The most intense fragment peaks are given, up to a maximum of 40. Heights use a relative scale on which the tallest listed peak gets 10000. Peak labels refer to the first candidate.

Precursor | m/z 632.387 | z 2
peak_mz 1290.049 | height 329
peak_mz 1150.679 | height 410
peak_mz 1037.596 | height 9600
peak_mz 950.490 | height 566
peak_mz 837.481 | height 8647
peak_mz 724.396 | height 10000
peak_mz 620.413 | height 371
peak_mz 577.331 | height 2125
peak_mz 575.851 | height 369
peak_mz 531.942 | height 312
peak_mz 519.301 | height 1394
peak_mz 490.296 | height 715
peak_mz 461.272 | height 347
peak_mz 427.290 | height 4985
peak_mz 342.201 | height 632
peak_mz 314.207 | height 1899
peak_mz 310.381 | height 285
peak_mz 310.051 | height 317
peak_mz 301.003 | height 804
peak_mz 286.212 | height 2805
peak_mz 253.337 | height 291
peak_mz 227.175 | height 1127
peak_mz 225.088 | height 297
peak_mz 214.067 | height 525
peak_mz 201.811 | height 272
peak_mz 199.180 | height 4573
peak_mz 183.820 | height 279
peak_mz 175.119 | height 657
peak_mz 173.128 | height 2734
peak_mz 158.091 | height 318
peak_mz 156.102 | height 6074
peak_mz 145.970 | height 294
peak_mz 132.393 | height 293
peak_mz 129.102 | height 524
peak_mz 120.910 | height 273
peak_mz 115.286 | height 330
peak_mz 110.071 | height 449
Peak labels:
ion	m/z
y1	175.119
y4	490.296
y5	577.331
y6	724.396
y7	837.481
y8	1037.596
y8 2+	519.301
y9	1150.679
b2	227.175
b3	427.290
y1-NH3	158.091
a2	199.180
IK[Lactyl]-CO internal	286.212
IK[Lactyl] internal	314.207
K[Lactyl]IF internal	461.272
Possible peptides:
1) IIK[Lactyl]IFSTTLR - fairly high
PTMs: lactylation on K3
Calculated mass: 1262.7598 Da
Share of listed intensity explained: 75%
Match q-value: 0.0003

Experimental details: The sample was obtained from Frankliniella sp. BIOUG14947-G11. Sample conditions: material: whole insect; extract: anti-lactyllysine immunoaffinity enrichment. Digest: trypsin. Measured on Q Exactive HF (HCD).